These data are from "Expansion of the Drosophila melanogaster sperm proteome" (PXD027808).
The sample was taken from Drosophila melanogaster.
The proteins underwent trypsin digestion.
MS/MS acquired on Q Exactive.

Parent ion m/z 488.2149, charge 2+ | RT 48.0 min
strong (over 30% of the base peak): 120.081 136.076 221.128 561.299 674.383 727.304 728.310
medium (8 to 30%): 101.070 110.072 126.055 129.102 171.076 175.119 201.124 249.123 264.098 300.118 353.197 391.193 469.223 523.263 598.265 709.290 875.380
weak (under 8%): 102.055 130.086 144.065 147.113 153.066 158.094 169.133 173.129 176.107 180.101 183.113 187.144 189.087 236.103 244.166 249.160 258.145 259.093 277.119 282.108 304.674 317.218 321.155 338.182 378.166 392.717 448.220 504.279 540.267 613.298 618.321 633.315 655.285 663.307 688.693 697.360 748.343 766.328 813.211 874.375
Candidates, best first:
  TFEEMYR - almost certain, 99%
Chemical formula: C43H62N10O14S | Calculated monoisotopic mass: 974.4168 Da | Backbone bonds with an ion: 6 of 6 | Organism: Drosophila melanogaster | Observed mass: 974.415 Da | Order not shown by the fragments: none
Annotation: 175.119 y1, 338.182 y2, 469.223 y3, 598.265 y4, 727.304 y5, 874.375 y6, 249.123 b2, 378.166 b3, 158.094 y1-NH3, 321.155 y2-NH3, 709.290 y5-H2O, 221.128 a2, 259.093 int(EE), 277.119 int(FE), 102.055 immonium E, 120.081 immonium F, 136.076 immonium Y